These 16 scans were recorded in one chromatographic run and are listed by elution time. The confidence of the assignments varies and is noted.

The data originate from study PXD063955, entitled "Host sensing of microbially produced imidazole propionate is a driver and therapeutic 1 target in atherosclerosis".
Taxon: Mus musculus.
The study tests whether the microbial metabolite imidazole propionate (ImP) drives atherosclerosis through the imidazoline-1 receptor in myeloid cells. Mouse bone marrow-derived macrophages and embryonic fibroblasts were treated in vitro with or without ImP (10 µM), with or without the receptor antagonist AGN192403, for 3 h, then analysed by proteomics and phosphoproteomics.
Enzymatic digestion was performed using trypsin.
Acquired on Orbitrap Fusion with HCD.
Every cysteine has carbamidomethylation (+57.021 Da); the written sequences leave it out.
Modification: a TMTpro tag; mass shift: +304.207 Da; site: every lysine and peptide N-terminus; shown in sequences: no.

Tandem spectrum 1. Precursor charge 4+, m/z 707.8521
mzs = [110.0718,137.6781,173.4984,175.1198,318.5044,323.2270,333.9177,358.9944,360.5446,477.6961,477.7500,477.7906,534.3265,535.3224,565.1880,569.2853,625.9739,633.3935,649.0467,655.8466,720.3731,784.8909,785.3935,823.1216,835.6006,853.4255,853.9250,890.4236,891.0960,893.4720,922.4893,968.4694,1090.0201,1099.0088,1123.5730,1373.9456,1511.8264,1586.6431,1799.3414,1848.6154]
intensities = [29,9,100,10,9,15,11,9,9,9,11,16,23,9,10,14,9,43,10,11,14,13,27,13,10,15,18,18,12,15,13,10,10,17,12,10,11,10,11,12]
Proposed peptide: GTAVMETEHEEGEGKETTER, high, 90%
Mass error: +0.1 ppm; Bond coverage: 8 of 19; Neutral mass: 2827.379 Da
Fragment assignments: {"Imm-H": 110.0718, "y1": 175.1198, "b3": 534.3265, "y12+++": 569.2853, "b4": 633.3935, "y9++": 655.8466, "y10++": 720.3731, "y11++": 784.8909, "y12++": 853.4255, "y12++ iso1": 853.9250, "b6": 893.4720, "y14++": 968.4694, "b8": 1123.5730}

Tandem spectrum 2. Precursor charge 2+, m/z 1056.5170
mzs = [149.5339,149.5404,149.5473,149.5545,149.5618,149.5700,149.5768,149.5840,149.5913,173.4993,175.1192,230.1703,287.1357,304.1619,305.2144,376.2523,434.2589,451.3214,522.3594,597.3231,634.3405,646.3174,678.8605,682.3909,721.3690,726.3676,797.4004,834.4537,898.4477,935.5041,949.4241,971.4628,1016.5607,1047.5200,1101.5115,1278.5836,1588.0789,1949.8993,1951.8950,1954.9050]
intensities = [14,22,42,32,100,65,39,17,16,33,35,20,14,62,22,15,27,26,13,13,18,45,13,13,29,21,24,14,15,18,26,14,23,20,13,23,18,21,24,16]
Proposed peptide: AEESLTVESTDLNDER, very high, 99%
Mass error: +0.2 ppm; Bond coverage: 9 of 15; Neutral mass: 2111.019 Da
Fragment assignments: {"y1": 175.1192, "y2-NH3": 287.1357, "y2": 304.1619, "intact tag": 305.2144, "b1": 376.2523, "b3": 634.3405, "y5": 646.3174, "b4": 721.3690, "b5": 834.4537, "b6": 935.5041, "y8": 949.4241, "b7-H2O": 1016.5607, "p-H2O++": 1047.5200, "y11": 1278.5836}
Likely interfering peptide: EYEATLEECCAK, 2+, precursor 1056.02. Ions: y1 451.3214, y2 522.3594, b2 597.3231, y3 682.3909, b3 726.3676, b4 797.4004, b5 898.4477, y5 971.4628

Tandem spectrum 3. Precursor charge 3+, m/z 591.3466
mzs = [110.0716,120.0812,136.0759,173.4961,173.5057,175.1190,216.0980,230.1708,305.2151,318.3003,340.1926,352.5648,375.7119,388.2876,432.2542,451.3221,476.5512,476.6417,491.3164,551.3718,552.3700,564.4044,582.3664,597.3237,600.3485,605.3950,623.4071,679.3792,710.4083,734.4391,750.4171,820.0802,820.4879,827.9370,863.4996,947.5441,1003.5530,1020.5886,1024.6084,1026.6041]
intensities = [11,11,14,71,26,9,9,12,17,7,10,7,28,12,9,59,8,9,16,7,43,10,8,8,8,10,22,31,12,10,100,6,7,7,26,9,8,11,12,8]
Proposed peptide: SVMGALASQATK, very high, 99%
Mass error: +1.2 ppm; Bond coverage: 7 of 11; Neutral mass: 1771.018 Da
Fragment assignments: {"SQ internal": 216.0980, "intact tag": 305.2151, "y1": 451.3221, "b2": 491.3164, "y2": 552.3700, "y3-H2O": 605.3950, "y3": 623.4071, "b4": 679.3792, "y4-NH3": 734.4391, "b5": 750.4171, "y5-H2O": 820.4879, "b6": 863.4996, "b8-H2O": 1003.5530}

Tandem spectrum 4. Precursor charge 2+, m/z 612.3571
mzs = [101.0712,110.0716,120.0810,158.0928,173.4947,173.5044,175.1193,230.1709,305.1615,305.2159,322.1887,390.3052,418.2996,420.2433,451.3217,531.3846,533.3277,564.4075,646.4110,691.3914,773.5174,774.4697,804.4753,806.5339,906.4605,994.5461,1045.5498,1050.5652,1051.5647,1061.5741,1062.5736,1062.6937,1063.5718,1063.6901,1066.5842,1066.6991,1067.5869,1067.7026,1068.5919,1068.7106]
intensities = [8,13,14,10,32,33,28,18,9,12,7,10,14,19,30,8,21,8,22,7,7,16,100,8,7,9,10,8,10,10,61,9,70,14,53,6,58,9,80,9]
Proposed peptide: DLLQQFR, very high, 99%
Mass error: +0.2 ppm; Bond coverage: 6 of 6; Neutral mass: 1222.700 Da
Fragment assignments: {"Imm-Q": 101.0712, "Imm-F": 120.0810, "y1-NH3": 158.0928, "y1": 175.1193, "y2-NH3": 305.1615, "intact tag": 305.2159, "y2": 322.1887, "b1": 420.2433, "b2": 533.3277, "b3": 646.4110, "y5": 691.3914, "b4": 774.4697, "y6": 804.4753}

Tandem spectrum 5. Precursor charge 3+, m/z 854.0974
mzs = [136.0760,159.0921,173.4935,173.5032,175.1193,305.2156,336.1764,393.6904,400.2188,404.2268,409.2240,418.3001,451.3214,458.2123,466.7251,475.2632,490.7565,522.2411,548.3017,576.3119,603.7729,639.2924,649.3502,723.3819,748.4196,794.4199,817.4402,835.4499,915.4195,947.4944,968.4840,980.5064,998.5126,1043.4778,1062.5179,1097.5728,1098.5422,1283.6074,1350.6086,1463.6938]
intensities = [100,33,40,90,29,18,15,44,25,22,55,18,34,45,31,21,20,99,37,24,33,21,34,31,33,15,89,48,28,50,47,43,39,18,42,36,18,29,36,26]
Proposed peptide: AGDTVSYVICQDGSNLTATQR, high, 90%
Mass error: +5.6 ppm; Bond coverage: 13 of 20; Neutral mass: 2559.270 Da
Fragment assignments: {"Imm-Y": 136.0760, "y1": 175.1193, "intact tag": 305.2156, "NLTA internal": 400.2188, "y3": 404.2268, "y4": 475.2632, "b3": 548.3017, "y5": 576.3119, "b4": 649.3502, "b5": 748.4196, "b6-H2O": 817.4402, "b6": 835.4499, "y9": 947.4944, "b7-H2O": 980.5064, "b7": 998.5126, "y10": 1062.5179, "b8": 1097.5728, "y12": 1350.6086, "y13": 1463.6938}

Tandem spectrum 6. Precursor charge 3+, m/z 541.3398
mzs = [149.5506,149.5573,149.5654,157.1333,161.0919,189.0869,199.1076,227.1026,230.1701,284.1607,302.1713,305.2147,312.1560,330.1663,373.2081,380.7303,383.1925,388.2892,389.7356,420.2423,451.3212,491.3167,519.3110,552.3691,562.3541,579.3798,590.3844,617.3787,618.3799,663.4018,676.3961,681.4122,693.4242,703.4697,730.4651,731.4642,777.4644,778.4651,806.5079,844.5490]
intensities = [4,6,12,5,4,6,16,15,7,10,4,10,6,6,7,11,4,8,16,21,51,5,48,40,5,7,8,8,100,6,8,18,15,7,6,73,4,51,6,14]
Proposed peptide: DVVILPETK, very high, 99%
Mass error: +1.7 ppm; Bond coverage: 8 of 8; Neutral mass: 1620.998 Da
Fragment assignments: {"PE-CO internal": 199.1076, "PE internal": 227.1026, "intact tag": 305.2147, "y4-H2O++": 380.7303, "y4++": 389.7356, "b1": 420.2423, "y1": 451.3212, "a2": 491.3167, "b2": 519.3110, "y2": 552.3691, "a3": 590.3844, "b3": 618.3799, "y3-H2O": 663.4018, "y3": 681.4122, "a4": 703.4697, "b4": 731.4642, "y4": 778.4651, "b5": 844.5490}

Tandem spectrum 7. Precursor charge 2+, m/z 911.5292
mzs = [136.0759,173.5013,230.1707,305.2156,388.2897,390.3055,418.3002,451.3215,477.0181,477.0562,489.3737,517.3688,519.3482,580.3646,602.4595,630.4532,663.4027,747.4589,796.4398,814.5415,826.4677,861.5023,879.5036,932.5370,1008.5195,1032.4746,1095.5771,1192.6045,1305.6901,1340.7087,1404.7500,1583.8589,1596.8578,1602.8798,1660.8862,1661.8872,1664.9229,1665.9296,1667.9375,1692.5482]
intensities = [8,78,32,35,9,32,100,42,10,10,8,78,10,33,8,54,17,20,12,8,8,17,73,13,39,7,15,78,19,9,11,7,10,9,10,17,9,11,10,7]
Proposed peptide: LVLPSPDTDEK, very high, 99%
Mass error: +3.2 ppm; Bond coverage: 7 of 10; Neutral mass: 1821.044 Da
Fragment assignments: {"intact tag": 305.2156, "a1": 390.3055, "b1": 418.3002, "y1": 451.3215, "a2": 489.3737, "b2": 517.3688, "y2": 580.3646, "a3": 602.4595, "b3": 630.4532, "y4": 796.4398, "b5": 814.5415, "y6": 1008.5195, "y8": 1192.6045, "y9": 1305.6901, "y10": 1404.7500}

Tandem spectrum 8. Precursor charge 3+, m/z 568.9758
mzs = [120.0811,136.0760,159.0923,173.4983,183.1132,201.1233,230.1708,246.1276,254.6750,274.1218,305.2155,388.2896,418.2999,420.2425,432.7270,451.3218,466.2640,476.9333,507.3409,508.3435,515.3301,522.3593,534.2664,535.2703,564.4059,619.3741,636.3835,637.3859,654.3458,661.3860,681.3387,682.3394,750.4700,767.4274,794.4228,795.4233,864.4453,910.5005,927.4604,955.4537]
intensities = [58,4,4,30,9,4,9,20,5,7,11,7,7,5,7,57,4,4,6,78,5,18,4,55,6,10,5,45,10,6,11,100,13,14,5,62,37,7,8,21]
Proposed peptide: DDFLCLEGK, very high, 99%
Mass error: +0.4 ppm; Bond coverage: 8 of 8; Neutral mass: 1703.906 Da
Fragment assignments: {"Imm-F": 120.0811, "LC-CO internal": 246.1276, "y2++": 254.6750, "LC internal": 274.1218, "intact tag": 305.2155, "b1": 420.2425, "y1": 451.3218, "y2": 508.3435, "b2": 535.2703, "y3-H2O": 619.3741, "y3": 637.3859, "a3": 654.3458, "b3": 682.3394, "y4": 750.4700, "a4": 767.4274, "b4": 795.4233, "y5": 910.5005, "a5": 927.4604, "b5": 955.4537}

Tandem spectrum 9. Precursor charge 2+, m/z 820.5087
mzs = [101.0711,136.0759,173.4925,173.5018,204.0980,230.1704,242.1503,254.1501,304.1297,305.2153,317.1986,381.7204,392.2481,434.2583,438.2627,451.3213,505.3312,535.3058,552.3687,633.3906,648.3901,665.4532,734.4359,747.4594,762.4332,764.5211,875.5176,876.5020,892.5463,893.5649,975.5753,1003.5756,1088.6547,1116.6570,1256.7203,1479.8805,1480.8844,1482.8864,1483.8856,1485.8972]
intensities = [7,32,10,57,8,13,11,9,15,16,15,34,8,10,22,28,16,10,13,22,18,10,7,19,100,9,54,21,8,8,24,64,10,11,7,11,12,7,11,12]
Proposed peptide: ETLVEVLTK, very high, 99%
Mass error: -1.5 ppm; Bond coverage: 8 of 8; Neutral mass: 1639.003 Da
Fragment assignments: {"intact tag": 305.2153, "b1": 434.2583, "y1": 451.3213, "b2": 535.3058, "y2": 552.3687, "b3": 648.3901, "y3": 665.4532, "b4": 747.4594, "y4": 764.5211, "b5": 876.5020, "y5": 893.5649, "b6": 975.5753, "b7": 1088.6547}

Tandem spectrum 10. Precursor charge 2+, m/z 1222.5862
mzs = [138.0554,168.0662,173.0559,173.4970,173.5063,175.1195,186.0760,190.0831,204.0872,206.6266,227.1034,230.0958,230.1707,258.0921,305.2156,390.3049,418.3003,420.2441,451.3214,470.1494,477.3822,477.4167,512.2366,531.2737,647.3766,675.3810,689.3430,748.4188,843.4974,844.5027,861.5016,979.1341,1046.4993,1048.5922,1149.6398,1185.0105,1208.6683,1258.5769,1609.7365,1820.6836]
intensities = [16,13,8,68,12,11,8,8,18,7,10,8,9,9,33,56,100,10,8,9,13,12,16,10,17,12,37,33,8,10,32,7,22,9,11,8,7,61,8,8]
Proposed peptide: LPCPEGLDPDIEDASPVCR, high, 90%
Mass error: -4.3 ppm; Bond coverage: 7 of 18; Neutral mass: 2443.158 Da
Fragment assignments: {"y1": 175.1195, "PE internal": 227.1034, "PC-CO internal": 230.0958, "PC internal": 258.0921, "intact tag": 305.2156, "a1": 390.3049, "b1": 418.3003, "PEGLD internal": 512.2366, "y4": 531.2737, "b3": 675.3810, "y6": 689.3430, "y9": 1046.4993, "y11": 1258.5769}

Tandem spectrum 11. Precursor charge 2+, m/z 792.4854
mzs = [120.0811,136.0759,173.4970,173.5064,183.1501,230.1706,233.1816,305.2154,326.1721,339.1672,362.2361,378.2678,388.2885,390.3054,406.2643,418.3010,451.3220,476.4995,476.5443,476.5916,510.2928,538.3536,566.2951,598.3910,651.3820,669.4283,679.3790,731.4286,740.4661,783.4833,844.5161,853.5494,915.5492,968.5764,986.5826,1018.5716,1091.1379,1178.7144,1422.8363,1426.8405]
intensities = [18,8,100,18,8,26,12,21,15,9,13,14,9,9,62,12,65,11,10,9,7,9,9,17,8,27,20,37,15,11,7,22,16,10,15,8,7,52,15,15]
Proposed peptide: TPLDLAAFK, very high, 99%
Mass error: -1.1 ppm; Bond coverage: 7 of 8; Neutral mass: 1582.956 Da
Fragment assignments: {"Imm-F": 120.0811, "intact tag": 305.2154, "PLD internal": 326.1721, "a1": 378.2678, "b1": 406.2643, "y1": 451.3220, "PLDLA internal": 510.2928, "y2": 598.3910, "y3": 669.4283, "b4": 731.4286, "y4": 740.4661, "p-H2O++": 783.4833, "b5": 844.5161, "y5": 853.5494, "b6": 915.5492, "y6": 968.5764, "b7": 986.5826, "y8": 1178.7144}

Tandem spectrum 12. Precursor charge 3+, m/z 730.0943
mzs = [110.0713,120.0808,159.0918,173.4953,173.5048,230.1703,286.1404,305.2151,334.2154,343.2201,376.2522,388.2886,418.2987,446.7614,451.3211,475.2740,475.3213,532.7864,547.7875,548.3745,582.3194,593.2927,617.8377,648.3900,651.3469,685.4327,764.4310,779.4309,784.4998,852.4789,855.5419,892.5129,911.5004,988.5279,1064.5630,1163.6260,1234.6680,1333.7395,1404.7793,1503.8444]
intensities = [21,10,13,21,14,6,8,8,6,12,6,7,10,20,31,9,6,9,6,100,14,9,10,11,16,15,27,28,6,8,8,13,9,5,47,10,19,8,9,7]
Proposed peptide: IETMLGDVAVAVHPK, very high, 99%
Mass error: +1.3 ppm; Bond coverage: 12 of 14; Neutral mass: 2187.261 Da
Fragment assignments: {"Imm-H": 110.0713, "LGD internal": 286.1404, "intact tag": 305.2151, "y3++": 343.2201, "b1": 418.2987, "y1": 451.3211, "y2": 548.3745, "b3": 648.3900, "y3": 685.4327, "b4": 779.4309, "y4": 784.4998, "y5": 855.5419, "b5": 892.5129, "b7": 1064.5630, "b8": 1163.6260, "b9": 1234.6680, "b10": 1333.7395, "b11": 1404.7793, "b12": 1503.8444}

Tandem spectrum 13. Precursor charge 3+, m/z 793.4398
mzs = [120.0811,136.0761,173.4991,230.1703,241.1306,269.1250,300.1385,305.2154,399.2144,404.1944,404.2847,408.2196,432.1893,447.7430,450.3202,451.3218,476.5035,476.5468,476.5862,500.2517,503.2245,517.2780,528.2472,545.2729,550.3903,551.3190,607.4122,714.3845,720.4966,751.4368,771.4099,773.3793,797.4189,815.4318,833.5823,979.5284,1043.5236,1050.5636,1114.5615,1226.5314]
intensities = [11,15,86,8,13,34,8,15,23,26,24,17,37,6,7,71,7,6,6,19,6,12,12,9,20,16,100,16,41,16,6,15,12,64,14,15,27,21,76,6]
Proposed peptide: VM[+15.9949]YTPMAPGNYLIGVK, very high, 99%
Mass error: -2.5 ppm; Bond coverage: 11 of 15; Neutral mass: 2377.298 Da
Fragment assignments: {"Imm-Y": 136.0761, "PGN internal": 269.1250, "PMA internal": 300.1385, "intact tag": 305.2154, "b1": 404.2847, "PGNY internal": 432.1893, "y1": 451.3218, "PGNYL internal": 545.2729, "y2": 550.3903, "b2": 551.3190, "y3": 607.4122, "b3": 714.3845, "y4": 720.4966, "b4-CH4SO": 751.4368, "b4-H2O": 797.4189, "b4": 815.4318, "y5": 833.5823, "b6-CH4SO": 979.5284, "b6": 1043.5236, "b7-CH4SO": 1050.5636, "b7": 1114.5615}

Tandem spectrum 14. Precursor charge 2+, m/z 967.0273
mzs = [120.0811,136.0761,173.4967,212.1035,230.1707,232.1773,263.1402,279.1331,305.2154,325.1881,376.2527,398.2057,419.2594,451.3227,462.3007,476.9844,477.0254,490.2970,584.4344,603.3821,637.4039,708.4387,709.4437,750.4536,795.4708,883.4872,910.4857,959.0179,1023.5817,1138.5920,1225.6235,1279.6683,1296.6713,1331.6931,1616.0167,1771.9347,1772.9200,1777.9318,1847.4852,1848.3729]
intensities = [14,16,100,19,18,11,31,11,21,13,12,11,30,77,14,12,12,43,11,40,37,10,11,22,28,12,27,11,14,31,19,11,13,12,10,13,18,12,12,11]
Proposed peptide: NALFCLDSAWK, very high, 99%
Mass error: -1.2 ppm; Bond coverage: 10 of 10; Neutral mass: 1932.040 Da
Fragment assignments: {"Imm-F": 120.0811, "intact tag": 305.2154, "b1": 419.2594, "y1": 451.3227, "a2": 462.3007, "b2": 490.2970, "b3": 603.3821, "y2": 637.4039, "y3": 708.4387, "b4": 750.4536, "y4": 795.4708, "b5": 910.4857, "b6": 1023.5817, "b7": 1138.5920, "b8": 1225.6235, "b9": 1296.6713}

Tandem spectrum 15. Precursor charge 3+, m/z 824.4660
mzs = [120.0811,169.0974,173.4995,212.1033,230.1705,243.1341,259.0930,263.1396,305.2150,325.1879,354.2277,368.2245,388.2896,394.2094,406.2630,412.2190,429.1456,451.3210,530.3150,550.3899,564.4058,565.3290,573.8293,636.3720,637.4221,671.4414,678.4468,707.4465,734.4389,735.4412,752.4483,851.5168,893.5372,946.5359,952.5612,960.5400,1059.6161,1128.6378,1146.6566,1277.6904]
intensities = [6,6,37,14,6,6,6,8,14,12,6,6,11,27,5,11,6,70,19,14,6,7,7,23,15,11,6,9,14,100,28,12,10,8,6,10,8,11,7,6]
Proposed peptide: LM[+15.9949]AVPNLSMLETVDSVK, very high, 99%
Mass error: +3.6 ppm; Bond coverage: 13 of 16; Neutral mass: 2470.376 Da
Fragment assignments: {"PN internal": 212.1033, "LE internal": 243.1341, "intact tag": 305.2150, "PNL internal": 325.1879, "PNLS internal": 412.2190, "y1": 451.3210, "y2": 550.3899, "b2": 565.3290, "b3": 636.3720, "y3": 637.4221, "b4-CH4SO": 671.4414, "a4": 707.4465, "y4-H2O": 734.4389, "b4": 735.4412, "y4": 752.4483, "y5": 851.5168, "b6": 946.5359, "y6": 952.5612, "b7": 1059.6161, "b8-H2O": 1128.6378, "b8": 1146.6566, "b9": 1277.6904}

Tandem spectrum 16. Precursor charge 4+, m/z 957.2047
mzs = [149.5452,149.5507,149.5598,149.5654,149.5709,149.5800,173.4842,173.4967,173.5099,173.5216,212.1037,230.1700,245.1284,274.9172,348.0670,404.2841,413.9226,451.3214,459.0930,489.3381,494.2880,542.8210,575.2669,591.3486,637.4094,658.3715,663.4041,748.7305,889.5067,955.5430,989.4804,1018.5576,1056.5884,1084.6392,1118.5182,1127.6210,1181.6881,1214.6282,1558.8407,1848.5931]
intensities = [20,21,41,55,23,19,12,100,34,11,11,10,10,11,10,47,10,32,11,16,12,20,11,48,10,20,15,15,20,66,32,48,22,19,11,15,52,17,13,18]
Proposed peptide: VPDDEEEEQTCPFVEDVTSTSATPSLPLCLR, low, 60%
Neutral mass: 3824.790 Da
Fragment assignments: {"b1": 404.2841, "y5": 658.3715, "y8": 955.5430, "b6": 989.4804, "y9": 1056.5884, "b7": 1118.5182, "y10": 1127.6210}